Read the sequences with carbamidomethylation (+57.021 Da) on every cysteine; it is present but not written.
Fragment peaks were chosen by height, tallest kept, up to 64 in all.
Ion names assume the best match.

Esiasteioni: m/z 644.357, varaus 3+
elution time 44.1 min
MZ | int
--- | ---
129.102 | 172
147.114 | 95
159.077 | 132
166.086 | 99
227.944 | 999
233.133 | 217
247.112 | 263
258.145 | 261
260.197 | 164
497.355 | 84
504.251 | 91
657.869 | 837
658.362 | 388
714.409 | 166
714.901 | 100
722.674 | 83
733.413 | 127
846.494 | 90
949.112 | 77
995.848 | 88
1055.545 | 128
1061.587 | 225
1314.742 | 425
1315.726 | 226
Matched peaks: 657.87 = y12++, 1314.74 = y12, 247.11 = int. VM[Oxidation], 258.15 = b3, 1061.59 = y9, 129.10 = y1-H2O, 714.41 = y13++, 260.20 = y2, 159.08 = b2, 733.41 = y6, 147.11 = y1, 504.25 = b5, 846.49 = y7
What it could be: {"TGVVM[Oxidation]IPGVSQLTEKDLK": 0.99}
Modified residues: oxidation on M5
Calculated monoisotopic mass: 1930.0445 Da
Intensity explained: 55%
Bond coverage: 9 of 17
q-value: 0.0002
Protein: medium-chain acyl-CoA ligase (Acsm5, A0AAX6R010)
Protein's organism: Heterocephalus glaber
Neutral mass: 1930.049 Da
Residues the ladder does not order: T1-G2, V4-M5, P7-V9, S10-Q11, T13-D16

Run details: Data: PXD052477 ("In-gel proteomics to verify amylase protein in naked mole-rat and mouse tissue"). The study's record names Mus musculus and Heterocephalus glaber. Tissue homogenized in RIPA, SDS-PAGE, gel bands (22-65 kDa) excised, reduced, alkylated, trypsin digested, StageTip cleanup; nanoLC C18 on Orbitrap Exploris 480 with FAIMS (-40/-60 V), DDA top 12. Experimental condition: extract: in-gel tryptic digest. Protease: trypsin. Spectra were acquired by HCD fragmentation; the instrument was Orbitrap Exploris 480.